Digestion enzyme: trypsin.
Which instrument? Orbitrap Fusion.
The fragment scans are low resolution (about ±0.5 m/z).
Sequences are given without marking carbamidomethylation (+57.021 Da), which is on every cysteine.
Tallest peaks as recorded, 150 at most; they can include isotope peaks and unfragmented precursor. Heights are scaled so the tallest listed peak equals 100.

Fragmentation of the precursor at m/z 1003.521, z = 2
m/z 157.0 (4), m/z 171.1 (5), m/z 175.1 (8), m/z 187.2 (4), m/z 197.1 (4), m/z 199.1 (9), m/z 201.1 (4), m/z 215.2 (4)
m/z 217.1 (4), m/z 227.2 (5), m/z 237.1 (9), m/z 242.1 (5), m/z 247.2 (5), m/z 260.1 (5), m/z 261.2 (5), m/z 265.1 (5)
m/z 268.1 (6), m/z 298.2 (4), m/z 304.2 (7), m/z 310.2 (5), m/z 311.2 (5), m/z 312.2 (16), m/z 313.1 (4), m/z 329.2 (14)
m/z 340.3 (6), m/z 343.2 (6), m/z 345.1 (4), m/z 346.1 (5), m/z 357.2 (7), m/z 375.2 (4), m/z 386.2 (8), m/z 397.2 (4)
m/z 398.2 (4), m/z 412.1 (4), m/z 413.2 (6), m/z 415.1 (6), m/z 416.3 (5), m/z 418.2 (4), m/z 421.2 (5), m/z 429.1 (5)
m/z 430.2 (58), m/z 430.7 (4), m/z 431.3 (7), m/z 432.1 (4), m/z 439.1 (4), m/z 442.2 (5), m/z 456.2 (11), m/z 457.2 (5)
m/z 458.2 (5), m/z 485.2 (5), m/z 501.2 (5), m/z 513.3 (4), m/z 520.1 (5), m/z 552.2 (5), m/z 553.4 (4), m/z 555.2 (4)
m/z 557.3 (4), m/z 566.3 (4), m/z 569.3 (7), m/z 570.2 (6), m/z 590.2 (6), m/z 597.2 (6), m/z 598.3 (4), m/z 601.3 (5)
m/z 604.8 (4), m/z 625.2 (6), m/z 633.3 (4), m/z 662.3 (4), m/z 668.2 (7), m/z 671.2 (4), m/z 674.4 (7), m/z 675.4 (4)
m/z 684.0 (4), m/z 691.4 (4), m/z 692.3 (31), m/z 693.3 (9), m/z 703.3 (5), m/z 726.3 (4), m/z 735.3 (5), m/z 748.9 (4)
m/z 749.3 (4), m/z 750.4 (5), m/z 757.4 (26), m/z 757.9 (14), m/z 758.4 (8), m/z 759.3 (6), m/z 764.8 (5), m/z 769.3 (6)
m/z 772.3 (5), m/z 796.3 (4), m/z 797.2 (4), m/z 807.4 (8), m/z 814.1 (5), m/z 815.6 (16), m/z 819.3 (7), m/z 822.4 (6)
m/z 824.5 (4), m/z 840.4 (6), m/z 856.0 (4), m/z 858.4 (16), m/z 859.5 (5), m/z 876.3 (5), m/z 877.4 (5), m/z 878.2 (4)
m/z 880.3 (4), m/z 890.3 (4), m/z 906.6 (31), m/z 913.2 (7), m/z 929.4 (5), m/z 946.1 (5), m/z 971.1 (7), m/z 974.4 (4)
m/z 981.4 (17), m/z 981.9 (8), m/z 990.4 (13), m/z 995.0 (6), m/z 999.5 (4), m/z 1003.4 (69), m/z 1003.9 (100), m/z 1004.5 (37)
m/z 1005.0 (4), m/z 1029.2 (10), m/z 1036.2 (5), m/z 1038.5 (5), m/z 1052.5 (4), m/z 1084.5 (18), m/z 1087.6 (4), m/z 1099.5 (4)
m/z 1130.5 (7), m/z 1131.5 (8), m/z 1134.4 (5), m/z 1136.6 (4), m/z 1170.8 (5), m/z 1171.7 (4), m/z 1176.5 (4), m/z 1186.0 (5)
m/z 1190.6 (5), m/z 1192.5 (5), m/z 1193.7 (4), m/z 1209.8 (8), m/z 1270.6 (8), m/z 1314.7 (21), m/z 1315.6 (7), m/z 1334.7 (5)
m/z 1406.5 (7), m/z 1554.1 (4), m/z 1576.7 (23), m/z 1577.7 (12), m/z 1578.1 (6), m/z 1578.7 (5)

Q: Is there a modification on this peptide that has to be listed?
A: No, there is none to report.

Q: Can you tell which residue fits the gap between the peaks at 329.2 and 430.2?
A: Taking the difference yields 101.0, in agreement with threonine (T), residue mass 101.0.

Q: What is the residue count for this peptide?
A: It has 17 residues.

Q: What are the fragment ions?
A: 175.1 (y1), 329.2 (y3), 430.2 (y4), 692.3 (y6), 807.4 (y7), 1130.5 (y10), 757.4 (y13++), 265.1 (b2), 876.3 (b7), 1314.7 (b11), 1576.7 (b13), 157.0 (y1-H2O), 215.2 (y2-NH3), 412.1 (y4-H2O), 413.2 (y4-NH3), 703.3 (b6-NH3), 858.4 (b7-H2O), 237.1 (a2), 693.3 (y6 13C), 1315.6 (b11 13C), 1577.7 (b13 13C)

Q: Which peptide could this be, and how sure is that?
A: TYLDQVRPILDFDTPGR
Estimated probability: 99%
Next best: none